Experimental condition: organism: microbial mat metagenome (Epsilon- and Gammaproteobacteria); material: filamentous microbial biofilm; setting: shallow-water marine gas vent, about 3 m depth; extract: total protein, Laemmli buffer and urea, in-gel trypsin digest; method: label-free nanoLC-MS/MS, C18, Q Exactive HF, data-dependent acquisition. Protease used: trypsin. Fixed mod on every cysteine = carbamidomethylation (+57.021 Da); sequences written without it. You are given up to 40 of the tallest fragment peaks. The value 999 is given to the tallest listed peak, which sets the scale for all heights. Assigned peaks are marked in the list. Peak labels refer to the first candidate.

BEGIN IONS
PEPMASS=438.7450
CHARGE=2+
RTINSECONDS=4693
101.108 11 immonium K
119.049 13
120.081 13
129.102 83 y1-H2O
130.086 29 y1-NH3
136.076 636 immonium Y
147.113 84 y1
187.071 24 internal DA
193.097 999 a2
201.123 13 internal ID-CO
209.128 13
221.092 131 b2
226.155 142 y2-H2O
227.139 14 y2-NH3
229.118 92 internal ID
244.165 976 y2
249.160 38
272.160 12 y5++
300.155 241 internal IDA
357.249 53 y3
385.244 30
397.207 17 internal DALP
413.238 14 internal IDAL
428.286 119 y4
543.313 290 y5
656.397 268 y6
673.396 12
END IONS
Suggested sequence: GYIDALPK
Reliability: 99%
Molecular formula: C41H65N9O12
Backbone bonds with an ion: 6 of 7
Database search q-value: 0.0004
Neutral mass: 875.475 Da
Order taken from the database: G1-Y2